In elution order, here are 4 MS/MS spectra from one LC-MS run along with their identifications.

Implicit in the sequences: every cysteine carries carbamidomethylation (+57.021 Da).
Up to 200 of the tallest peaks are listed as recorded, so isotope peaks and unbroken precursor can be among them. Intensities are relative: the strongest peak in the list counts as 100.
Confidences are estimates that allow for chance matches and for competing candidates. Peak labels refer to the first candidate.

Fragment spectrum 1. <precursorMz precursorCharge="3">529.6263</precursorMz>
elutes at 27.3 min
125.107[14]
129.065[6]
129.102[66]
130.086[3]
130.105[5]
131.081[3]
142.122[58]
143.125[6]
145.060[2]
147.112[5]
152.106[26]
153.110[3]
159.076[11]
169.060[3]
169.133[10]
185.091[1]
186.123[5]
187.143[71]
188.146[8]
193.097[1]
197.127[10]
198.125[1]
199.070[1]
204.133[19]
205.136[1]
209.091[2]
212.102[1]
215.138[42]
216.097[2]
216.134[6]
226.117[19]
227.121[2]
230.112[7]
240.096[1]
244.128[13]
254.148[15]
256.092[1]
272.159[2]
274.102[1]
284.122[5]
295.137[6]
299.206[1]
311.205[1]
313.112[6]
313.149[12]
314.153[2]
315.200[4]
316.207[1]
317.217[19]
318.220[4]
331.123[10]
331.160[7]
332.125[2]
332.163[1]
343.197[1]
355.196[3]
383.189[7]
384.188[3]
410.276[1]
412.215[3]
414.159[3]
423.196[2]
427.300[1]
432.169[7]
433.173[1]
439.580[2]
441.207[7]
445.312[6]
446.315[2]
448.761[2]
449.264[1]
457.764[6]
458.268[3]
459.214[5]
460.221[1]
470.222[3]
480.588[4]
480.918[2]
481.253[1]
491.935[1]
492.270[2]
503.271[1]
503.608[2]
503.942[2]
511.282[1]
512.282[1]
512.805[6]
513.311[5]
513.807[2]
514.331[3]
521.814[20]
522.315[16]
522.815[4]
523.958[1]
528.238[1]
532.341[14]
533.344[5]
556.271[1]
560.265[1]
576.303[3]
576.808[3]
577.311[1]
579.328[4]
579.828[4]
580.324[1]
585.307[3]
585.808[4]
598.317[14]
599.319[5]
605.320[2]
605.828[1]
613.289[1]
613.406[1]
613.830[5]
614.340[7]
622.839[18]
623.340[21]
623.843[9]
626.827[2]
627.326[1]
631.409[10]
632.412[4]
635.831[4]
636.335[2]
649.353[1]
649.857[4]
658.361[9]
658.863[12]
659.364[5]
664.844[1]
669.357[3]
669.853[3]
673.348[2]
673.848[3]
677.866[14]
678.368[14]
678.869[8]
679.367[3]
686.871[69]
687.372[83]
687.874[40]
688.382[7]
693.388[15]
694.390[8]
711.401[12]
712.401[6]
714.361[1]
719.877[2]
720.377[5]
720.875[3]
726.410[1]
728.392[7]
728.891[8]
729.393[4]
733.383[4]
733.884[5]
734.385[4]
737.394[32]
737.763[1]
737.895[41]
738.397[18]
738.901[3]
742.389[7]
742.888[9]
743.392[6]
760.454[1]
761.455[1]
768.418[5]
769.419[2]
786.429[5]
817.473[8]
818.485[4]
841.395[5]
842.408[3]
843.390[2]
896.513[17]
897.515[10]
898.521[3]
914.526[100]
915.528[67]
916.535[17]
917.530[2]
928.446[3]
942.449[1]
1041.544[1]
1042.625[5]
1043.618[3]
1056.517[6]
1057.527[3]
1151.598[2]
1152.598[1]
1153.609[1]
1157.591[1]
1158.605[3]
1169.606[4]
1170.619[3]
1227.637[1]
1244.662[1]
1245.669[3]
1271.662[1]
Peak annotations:
- int GA, 129.065
- y1-H2O, 129.102
- y1-NH3, 130.086
- y1-H2O M+1, 130.105
- int TG-CO, 131.081
- y1, 147.112
- int TG, 159.076
- y2-H2O, 186.123
- a2, 187.143
- a2 M+1, 188.146
- b2-H2O, 197.127
- y2, 204.133
- y2 M+1, 205.136
- int TGA-H2O, 212.102
- b2, 215.138
- int GAS, 216.097
- int SK, 216.134
- int TGA, 230.112
- int DK, 244.128
- b3-H2O, 254.148
- int ASD-H2O, 256.092
- b3, 272.159
- int ASD, 274.102
- int PGE, 284.122
- y3-H2O, 299.206
- int SDK-H2O, 313.149
- int SDK-H2O M+1, 314.153
- a4, 315.200
- a4 M+1, 316.207
- y3, 317.217
- y3 M+1, 318.220
- int GASD, 331.123
- int SDK, 331.160
- int GASD M+1, 332.125
- int SDK M+1, 332.163
- b4, 343.197
- int PGEV, 383.189
- b5-H2O, 412.215
- y4-H2O, 427.300
- y4, 445.312
- y4 M+1, 446.315
- y9-H2O 2+, 448.761
- y9-H2O 2+ M+1, 449.264
- y9 2+, 457.764
- y9 2+ M+1, 458.268
- b10-NH3 2+, 470.222
- y15 3+, 491.935
- y10-H2O 2+, 512.805
- y10-H2O 2+ M+1, 513.311
- y5-H2O, 514.331
- y10 2+, 521.814
- y10 2+ M+1, 522.315
- y10 2+ M+2, 522.815
- y5, 532.341
- y5 M+1, 533.344
- y11 2+, 579.328
- y11 2+ M+1, 579.828
- int PGEVSK, 598.317
- int PGEVSK M+1, 599.319
- y12 2+, 622.839
- y12 2+ M+1, 623.340
- y12 2+ M+2, 623.843
- b13-H2O 2+, 626.827
- b13-H2O 2+ M+1, 627.326
- y6, 631.409
- y6 M+1, 632.412
- b13 2+, 635.831
- b13 2+ M+1, 636.335
- y13-H2O 2+, 649.353
- y13 2+, 658.361
- y13 2+ M+1, 658.863
- y13 2+ M+2, 659.364
- b7, 673.348
- y14-H2O 2+, 677.866
- y14-H2O 2+ M+1, 678.368
- y14-H2O 2+ M+2, 678.869
- y14-H2O 2+ M+3, 679.367
- y14 2+, 686.871
- y14 2+ M+1, 687.372
- y14 2+ M+2, 687.874
- y15-H2O 2+, 728.392
- y15-H2O 2+ M+1, 728.891
- y15-H2O 2+ M+2, 729.393
- y15 2+, 737.394
- y15 2+ M+1, 737.895
- y15 2+ M+2, 738.397
- y15 2+ M+3, 738.901
- y7, 760.454
- y7 M+1, 761.455
- y8, 817.473
- y9-H2O, 896.513
- y9-H2O M+1, 897.515
- y9-H2O M+2, 898.521
- y9, 914.526
- y9 M+1, 915.528
- y9 M+2, 916.535
- y9 M+3, 917.530
- y10, 1042.625
Peptide call: LTGASDKPGEVSKLGK (almost certain)

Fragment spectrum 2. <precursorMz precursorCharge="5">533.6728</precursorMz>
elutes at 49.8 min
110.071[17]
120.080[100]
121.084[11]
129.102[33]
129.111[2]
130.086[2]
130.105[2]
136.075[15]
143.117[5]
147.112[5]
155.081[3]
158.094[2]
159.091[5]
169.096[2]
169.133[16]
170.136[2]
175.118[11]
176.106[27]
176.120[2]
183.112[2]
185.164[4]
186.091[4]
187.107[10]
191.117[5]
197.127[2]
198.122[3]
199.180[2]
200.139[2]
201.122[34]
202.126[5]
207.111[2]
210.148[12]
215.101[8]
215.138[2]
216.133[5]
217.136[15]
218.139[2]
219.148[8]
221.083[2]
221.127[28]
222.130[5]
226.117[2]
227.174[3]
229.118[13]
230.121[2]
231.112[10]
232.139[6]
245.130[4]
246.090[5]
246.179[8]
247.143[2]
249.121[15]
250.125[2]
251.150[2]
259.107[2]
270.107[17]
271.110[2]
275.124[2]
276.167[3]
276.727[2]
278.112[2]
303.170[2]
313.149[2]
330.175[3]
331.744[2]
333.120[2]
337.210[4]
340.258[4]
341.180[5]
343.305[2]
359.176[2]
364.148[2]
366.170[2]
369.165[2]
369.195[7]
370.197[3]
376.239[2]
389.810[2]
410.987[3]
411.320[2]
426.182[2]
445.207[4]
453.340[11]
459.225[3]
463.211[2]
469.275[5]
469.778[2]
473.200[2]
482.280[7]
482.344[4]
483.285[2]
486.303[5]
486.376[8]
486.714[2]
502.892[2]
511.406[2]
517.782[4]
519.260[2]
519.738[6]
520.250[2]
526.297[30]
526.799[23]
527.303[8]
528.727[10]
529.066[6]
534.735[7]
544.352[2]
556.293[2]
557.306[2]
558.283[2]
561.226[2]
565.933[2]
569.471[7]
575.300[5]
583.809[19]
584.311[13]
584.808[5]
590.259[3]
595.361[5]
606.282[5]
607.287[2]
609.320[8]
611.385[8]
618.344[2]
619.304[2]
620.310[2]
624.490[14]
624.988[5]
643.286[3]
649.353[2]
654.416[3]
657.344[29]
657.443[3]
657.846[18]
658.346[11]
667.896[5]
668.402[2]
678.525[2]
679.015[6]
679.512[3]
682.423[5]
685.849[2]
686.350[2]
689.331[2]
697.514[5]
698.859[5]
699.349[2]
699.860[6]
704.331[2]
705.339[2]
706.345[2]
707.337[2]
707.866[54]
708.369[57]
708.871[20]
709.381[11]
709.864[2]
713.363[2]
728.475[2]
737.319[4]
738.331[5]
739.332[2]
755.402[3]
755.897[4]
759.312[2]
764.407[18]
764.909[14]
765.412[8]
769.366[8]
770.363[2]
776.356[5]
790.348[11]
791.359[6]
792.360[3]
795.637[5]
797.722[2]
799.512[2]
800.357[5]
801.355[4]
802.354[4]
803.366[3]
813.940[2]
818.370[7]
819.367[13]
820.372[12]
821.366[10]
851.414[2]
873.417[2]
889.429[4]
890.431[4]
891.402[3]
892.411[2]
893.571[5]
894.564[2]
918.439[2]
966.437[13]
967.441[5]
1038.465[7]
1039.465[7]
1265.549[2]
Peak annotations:
- imm. H, 110.071
- imm. F, 120.080
- imm. F M+1, 121.084
- int PG, 155.081
- imm. W, 159.091
- y1, 175.118
- y1 M+1, 176.120
- int DV-CO, 187.107
- int IT-H2O, 197.127
- int LL-CO, 199.180
- int DV, 215.101
- int IT, 215.138
- a2, 221.127
- a2 M+1, 222.130
- int LL, 227.174
- b2-H2O, 231.112
- y2, 232.139
- int MN, 246.090
- b2, 249.121
- b2 M+1, 250.125
- int LH, 251.150
- int PGD, 270.107
- int PGD M+1, 271.110
- int FK, 276.167
- int TFD, 364.148
- y3, 369.195
- y3 M+1, 370.197
- y6 2+, 376.239
- y7 2+, 469.275
- y7 2+ M+1, 469.778
- y4, 482.280
- y4 M+1, 483.285
- y8-NH3 2+, 517.782
- b9 2+, 519.738
- y8 2+, 526.297
- y8 2+ M+1, 526.799
- y8 2+ M+2, 527.303
- y9-NH3 2+, 575.300
- y9 2+, 583.809
- y9 2+ M+1, 584.311
- y9 2+ M+2, 584.808
- y5, 595.361
- y10 2+, 657.344
- y10 2+ M+1, 657.846
- y10 2+ M+2, 658.346
- y11-H2O 2+, 698.859
- y11-NH3 2+, 699.349
- y11 2+, 707.866
- y11 2+ M+1, 708.369
- y11 2+ M+2, 708.871
- y12-H2O 2+, 755.402
- y12-NH3 2+, 755.897
- y12 2+, 764.407
- y12 2+ M+1, 764.909
- y12 2+ M+2, 765.412
- b6, 769.366
- b6 M+1, 770.363
- y13 2+, 813.940
- b9, 1038.465
- b9 M+1, 1039.465
Peptide call: FTFKMNPGDVITFDNWRLLHGR (almost certain)

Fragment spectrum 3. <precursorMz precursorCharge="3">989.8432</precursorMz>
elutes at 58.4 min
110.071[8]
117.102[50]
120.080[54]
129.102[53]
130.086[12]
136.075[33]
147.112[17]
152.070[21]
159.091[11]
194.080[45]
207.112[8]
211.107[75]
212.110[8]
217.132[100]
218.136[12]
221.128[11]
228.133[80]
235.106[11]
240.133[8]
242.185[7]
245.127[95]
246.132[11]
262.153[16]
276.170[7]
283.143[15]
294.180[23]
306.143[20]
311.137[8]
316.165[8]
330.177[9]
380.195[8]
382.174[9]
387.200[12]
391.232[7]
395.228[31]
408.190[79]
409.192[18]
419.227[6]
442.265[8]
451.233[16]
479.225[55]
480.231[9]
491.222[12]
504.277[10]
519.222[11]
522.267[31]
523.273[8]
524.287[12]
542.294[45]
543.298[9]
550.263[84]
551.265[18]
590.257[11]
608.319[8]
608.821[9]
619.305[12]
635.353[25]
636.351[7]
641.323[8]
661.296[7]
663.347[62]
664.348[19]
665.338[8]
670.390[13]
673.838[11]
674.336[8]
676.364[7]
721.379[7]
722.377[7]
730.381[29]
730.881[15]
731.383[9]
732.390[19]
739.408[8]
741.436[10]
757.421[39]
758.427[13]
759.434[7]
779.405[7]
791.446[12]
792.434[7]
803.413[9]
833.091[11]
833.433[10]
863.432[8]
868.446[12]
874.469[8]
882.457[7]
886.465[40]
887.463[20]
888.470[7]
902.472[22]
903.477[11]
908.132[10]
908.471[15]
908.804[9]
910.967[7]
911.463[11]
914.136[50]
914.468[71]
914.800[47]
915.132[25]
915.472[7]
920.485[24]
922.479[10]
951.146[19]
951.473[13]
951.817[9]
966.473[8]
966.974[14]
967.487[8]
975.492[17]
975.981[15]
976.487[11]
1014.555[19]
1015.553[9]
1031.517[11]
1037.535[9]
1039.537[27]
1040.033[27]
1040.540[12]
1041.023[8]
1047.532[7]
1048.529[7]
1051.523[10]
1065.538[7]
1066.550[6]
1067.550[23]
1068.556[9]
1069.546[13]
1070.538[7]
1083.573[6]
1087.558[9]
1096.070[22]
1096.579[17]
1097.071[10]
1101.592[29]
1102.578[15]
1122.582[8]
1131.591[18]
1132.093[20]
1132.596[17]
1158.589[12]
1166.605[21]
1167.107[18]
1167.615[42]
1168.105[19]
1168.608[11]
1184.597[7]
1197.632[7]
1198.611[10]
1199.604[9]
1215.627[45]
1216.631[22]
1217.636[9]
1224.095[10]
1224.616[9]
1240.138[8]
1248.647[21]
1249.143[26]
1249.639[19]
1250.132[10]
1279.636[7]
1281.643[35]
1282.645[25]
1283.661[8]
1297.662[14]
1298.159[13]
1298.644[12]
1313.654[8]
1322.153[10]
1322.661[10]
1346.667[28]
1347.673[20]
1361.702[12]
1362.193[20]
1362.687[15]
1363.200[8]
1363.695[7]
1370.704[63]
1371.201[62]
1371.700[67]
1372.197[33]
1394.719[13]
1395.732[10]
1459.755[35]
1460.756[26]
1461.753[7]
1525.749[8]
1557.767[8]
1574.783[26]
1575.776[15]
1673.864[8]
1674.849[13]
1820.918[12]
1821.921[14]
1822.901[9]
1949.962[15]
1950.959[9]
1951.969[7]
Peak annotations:
- imm. F, 120.080
- y1-H2O, 129.102
- y1-NH3, 130.086
- imm. Y, 136.075
- y1, 147.112
- int YA-CO, 207.112
- b2-NH3, 211.107
- b2-NH3 M+1, 212.110
- int PF-CO, 217.132
- int PF-CO M+1, 218.136
- b2, 228.133
- int YA, 235.106
- int LK, 242.185
- int PF, 245.127
- int PF M+1, 246.132
- y2-H2O, 276.170
- int FY-CO, 283.143
- y2, 294.180
- int YAA, 306.143
- int FY, 311.137
- int NSK, 330.177
- int FYA, 382.174
- y3, 395.228
- int PFY, 408.190
- int PFY M+1, 409.192
- int YAAL, 419.227
- int ALKE, 442.265
- int PFYA, 479.225
- int PFYA M+1, 480.231
- int KEFV, 504.277
- y4-H2O, 524.287
- y4, 542.294
- y4 M+1, 543.298
- int PFYAA, 550.263
- int PFYAA M+1, 551.265
- y10 2+, 608.319
- y10 2+ M+1, 608.821
- int PFYAAL, 663.347
- int PFYAAL M+1, 664.348
- y5, 670.390
- y11 2+, 673.838
- y11 2+ M+1, 674.336
- y12-H2O 2+, 721.379
- y12 2+, 730.381
- y12 2+ M+1, 730.881
- y12 2+ M+2, 731.383
- y6-H2O, 739.408
- y6, 757.421
- y6 M+1, 758.427
- y6 M+2, 759.434
- y7-H2O, 868.446
- y7, 886.465
- y7 M+1, 887.463
- y7 M+2, 888.470
- y15 2+, 910.967
- y15 2+ M+1, 911.463
- y23 3+, 914.136
- y23 3+ M+1, 914.468
- y23 3+ M+2, 914.800
- y23 3+ M+3, 915.132
- y16-H2O 2+, 966.473
- y16-NH3 2+, 966.974
- y16 2+, 975.492
- y8, 1014.555
- y8 M+1, 1015.553
- y17 2+, 1039.537
- y17 2+ M+1, 1040.033
- y17 2+ M+2, 1040.540
- y9-H2O, 1083.573
- y18-NH3 2+, 1087.558
- y18 2+, 1096.070
- y18 2+ M+1, 1096.579
- y9, 1101.592
- y19-H2O 2+, 1122.582
- y19 2+, 1131.591
- y19 2+ M+1, 1132.093
- y19 2+ M+2, 1132.596
- y20-NH3 2+, 1158.589
- y10-H2O, 1197.632
- y10-NH3, 1198.611
- y10-NH3 M+1, 1199.604
- y10, 1215.627
- y10 M+1, 1216.631
- y10 M+2, 1217.636
- y21-NH3 2+, 1240.138
- y21 2+, 1248.647
- y21 2+ M+1, 1249.143
- y21 2+ M+2, 1249.639
- y21 2+ M+3, 1250.132
- y22-NH3 2+, 1313.654
- y11, 1346.667
- y11 M+1, 1347.673
- y23-H2O 2+, 1361.702
- y23-H2O 2+ M+1, 1362.193
- y23-H2O 2+ M+2, 1362.687
- y23-H2O 2+ M+3, 1363.200
- y23 2+, 1370.704
- y23 2+ M+1, 1371.201
- y23 2+ M+2, 1371.700
- y23 2+ M+3, 1372.197
- y12, 1459.755
- y12 M+1, 1460.756
- y12 M+2, 1461.753
- y13-NH3, 1557.767
- y13, 1574.783
- y13 M+1, 1575.776
- y14, 1673.864
- y15, 1820.918
- y15 M+1, 1821.921
- y16, 1949.962
- y16 M+1, 1950.959
- y16 M+2, 1951.969
Peptide call: VQPFYAALKEFVDLMNSKESKFTFK (almost certain)

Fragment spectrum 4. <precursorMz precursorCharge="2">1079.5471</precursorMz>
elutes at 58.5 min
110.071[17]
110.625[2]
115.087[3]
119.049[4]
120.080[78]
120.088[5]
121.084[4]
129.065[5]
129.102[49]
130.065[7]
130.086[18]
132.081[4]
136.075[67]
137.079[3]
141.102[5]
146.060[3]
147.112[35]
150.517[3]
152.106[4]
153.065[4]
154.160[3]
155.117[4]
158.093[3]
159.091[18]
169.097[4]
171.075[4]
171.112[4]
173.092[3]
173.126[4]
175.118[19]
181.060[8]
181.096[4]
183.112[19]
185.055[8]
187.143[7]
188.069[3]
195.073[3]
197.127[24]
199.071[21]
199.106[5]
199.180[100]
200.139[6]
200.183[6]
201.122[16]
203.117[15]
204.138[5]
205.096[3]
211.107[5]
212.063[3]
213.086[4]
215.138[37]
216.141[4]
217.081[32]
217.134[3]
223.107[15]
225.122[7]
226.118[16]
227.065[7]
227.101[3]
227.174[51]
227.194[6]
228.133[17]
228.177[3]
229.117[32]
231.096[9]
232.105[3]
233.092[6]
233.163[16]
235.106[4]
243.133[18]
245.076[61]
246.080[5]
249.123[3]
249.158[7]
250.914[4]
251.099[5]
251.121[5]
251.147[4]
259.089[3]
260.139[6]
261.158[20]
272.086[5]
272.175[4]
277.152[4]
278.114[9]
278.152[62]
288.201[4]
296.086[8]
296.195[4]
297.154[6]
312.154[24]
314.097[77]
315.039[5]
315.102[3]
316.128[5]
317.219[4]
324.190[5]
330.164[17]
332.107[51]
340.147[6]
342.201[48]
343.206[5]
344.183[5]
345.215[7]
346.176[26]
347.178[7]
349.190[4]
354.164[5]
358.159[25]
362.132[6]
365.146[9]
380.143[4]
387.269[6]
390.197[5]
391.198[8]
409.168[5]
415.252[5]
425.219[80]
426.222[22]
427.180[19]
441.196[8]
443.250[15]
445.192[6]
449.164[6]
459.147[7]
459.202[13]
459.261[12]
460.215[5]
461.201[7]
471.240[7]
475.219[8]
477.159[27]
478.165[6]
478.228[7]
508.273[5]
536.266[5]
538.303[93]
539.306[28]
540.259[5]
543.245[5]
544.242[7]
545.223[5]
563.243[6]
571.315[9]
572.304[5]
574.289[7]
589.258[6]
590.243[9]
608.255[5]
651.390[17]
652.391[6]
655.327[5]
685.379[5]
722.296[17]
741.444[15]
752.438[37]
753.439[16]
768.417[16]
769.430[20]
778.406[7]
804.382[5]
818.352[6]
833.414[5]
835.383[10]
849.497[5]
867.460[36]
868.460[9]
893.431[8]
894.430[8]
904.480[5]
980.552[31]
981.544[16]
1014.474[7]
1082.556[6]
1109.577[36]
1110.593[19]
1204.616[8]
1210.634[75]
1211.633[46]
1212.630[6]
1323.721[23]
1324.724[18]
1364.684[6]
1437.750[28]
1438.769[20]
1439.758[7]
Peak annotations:
- imm. F, 120.080
- imm. F M+1, 121.084
- y1-H2O, 129.102
- y1-NH3, 130.086
- imm. Y, 136.075
- imm. Y M+1, 137.079
- y1, 147.112
- int LT-CO, 187.143
- int LT-H2O, 197.127
- int ES-H2O, 199.071
- a2, 199.180
- int NL-CO, 200.139
- a2 M+1, 200.183
- int ID-CO, 201.122
- int TE-H2O, 213.086
- int LT, 215.138
- int LT M+1, 216.141
- int ES, 217.081
- int SY-CO, 223.107
- int EL-H2O, 225.122
- int DE-H2O, 227.065
- b2, 227.174
- int NL, 228.133
- b2 M+1, 228.177
- int ID, 229.117
- int TE, 231.096
- int SY-H2O, 233.092
- int LF-CO, 233.163
- int EL, 243.133
- int DE, 245.076
- int DE M+1, 246.080
- int SY, 251.099
- y2-H2O, 260.139
- int LF, 261.158
- int YN, 278.114
- y2, 278.152
- int LDT-H2O, 312.154
- int DES-H2O, 314.097
- int DES-H2O M+1, 315.102
- b3-H2O, 324.190
- int LDT, 330.164
- int DES, 332.107
- int IDE-H2O, 340.147
- b3, 342.201
- b3 M+1, 343.206
- int IDE, 358.159
- int ESY-H2O, 362.132
- int SYN, 365.146
- int ESY, 380.143
- int YNL, 391.198
- y3, 425.219
- y3 M+1, 426.222
- a4, 443.250
- int IDES, 445.192
- b4, 471.240
- int SYNL, 478.228
- y4, 538.303
- y4 M+1, 539.306
- b5-H2O, 540.259
- y5, 651.390
- y5 M+1, 652.391
- y6, 752.438
- y6 M+1, 753.439
- b7-NH3, 818.352
- b7, 835.383
- y7, 867.460
- y7 M+1, 868.460
- y8, 980.552
- y9, 1109.577
- y10, 1210.634
- y10 M+1, 1211.633
- y10 M+2, 1212.630
- y11, 1323.721
- y11 M+1, 1324.724
- y12, 1437.750
Peptide call: IIDESYNLTELDTILFMK (almost certain)

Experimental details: Organism of origin: Homo sapiens. Digestion of the proteins employed trypsin. For these spectra the fragmentation method was HCD.